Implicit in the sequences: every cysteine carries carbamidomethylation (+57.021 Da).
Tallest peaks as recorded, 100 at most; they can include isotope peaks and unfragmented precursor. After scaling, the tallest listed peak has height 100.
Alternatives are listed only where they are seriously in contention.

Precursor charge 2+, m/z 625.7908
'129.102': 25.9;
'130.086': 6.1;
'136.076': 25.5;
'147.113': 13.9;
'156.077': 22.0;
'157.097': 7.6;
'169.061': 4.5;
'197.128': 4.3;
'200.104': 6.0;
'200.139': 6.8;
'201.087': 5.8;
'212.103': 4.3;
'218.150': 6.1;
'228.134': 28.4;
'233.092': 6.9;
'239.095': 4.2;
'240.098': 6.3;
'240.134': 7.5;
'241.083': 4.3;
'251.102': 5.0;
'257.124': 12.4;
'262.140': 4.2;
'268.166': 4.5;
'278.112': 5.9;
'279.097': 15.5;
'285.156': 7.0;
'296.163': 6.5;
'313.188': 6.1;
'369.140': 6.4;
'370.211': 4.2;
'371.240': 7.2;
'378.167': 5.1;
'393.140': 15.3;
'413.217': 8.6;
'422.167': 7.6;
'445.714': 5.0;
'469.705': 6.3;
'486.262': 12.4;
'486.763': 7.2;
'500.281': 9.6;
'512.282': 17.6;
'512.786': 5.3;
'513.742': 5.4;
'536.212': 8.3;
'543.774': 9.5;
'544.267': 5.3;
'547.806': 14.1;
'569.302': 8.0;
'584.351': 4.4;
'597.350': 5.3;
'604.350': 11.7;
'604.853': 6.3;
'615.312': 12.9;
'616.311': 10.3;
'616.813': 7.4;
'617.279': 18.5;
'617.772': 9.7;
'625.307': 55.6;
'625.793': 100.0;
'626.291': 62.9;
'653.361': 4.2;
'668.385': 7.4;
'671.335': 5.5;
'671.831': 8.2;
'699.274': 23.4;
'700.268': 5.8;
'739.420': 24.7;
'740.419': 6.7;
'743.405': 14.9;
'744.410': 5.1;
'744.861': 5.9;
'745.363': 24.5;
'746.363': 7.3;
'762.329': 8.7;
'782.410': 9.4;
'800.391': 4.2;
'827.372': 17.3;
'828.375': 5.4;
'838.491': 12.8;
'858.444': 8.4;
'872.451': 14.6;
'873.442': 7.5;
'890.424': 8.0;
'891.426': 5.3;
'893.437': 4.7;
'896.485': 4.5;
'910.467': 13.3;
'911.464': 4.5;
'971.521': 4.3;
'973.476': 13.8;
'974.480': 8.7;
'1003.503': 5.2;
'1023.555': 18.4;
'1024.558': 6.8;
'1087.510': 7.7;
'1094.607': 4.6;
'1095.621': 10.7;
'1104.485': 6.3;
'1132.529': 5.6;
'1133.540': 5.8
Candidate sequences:
#1 QLAQ[Ammonia-loss]KYNCDK | 30%
#2 Q[Ammonia-loss]LAQKYNCDK | 10%
#3 another sequence or form | 60%
Neutral mass: 1249.567 Da
Peaks accounted for under the best match: 129.102 -> y1-H2O | 130.086 -> y1-NH3 | 136.076 -> imm. Y | 147.113 -> y1 | 262.140 -> y2 | 296.163 -> b3-NH3 | 313.188 -> b3 | 422.167 -> y3 | 469.705 -> y7^2 | 536.212 -> y4 | 617.279 -> p-NH3^2 | 625.793 -> p^2 | 626.291 -> p^2 13C | 699.274 -> y5 | 827.372 -> y6 | 828.375 -> y6 13C | 1104.485 -> b9

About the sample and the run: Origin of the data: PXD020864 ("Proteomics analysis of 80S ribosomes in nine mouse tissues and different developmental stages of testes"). Sample species: Mus musculus. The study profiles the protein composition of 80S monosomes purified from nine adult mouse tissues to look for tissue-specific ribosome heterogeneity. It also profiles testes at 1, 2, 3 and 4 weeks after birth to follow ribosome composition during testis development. Recorded for this sample: material: kidney; time: adult; extract: 80S ribosome (monosome) proteins. Proteolysis: trypsin. Fragmentation was carried out by HCD, with Orbitrap Fusion Lumos as the instrument.